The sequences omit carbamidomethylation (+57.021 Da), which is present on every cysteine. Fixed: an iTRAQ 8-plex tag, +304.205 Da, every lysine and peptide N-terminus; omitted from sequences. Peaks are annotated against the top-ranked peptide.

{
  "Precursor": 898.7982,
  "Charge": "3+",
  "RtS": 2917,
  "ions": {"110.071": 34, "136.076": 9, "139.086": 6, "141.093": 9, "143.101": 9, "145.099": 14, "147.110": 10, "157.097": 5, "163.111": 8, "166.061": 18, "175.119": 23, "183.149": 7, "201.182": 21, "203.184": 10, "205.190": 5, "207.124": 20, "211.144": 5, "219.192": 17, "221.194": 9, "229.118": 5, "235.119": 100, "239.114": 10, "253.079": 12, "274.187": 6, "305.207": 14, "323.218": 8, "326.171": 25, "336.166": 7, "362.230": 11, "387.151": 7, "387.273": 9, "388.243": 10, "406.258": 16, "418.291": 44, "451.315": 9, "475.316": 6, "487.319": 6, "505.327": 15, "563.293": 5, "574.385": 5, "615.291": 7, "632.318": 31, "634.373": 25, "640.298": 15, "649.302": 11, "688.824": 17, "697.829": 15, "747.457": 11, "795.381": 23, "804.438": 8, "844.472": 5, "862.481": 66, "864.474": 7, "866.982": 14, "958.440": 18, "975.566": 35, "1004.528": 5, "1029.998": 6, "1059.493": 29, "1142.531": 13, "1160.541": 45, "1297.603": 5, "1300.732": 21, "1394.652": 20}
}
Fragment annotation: 235.119 internal PH, 862.481 b5, 1160.541 y9, 975.566 b6, 110.071 immonium H, 632.318 y5, 1059.493 y8, 326.171 internal DLP, 634.373 b3, 175.119 y1, 795.381 y6, 1300.732 b9, 207.124 internal PH-CO, 1394.652 y11, 958.440 y7, 688.824 y11-H2O^2+, 406.258 b1, 505.327 b2, 640.298 y10-H2O^2+, 697.829 y11^2+, 1142.531 y9-H2O, 649.302 y10^2+, 747.457 b4, 239.114 internal HT, 136.076 immonium Y, 336.166 internal PHT, 183.149 internal LP-CO, 615.291 y5-NH3, 274.187 y2, 487.319 b2-H2O, 1297.603 y10, 229.118 internal VE, 211.144 internal LP, 844.472 b5-H2O
First choice: TVELDLPLDPHTTYYPTCVR
Estimated probability: 0.99
Precursor mass error: +1.9 ppm
Share of listed intensity explained: 69%
Bond coverage: 15 of 19
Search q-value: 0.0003
Species: Penaeus vannamei
Neutral mass: 2693.373 Da
Stretches of unproven order: P7-D9, P16-C18

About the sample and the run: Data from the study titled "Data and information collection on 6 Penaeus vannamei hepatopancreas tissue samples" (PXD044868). Organism: Penaeus vannamei. Conditions of this sample: material: hepatopancreas; treatment: white spot syndrome virus infection; time: 12 h post infection. Digestion: trypsin. Data acquired on Q Exactive HF.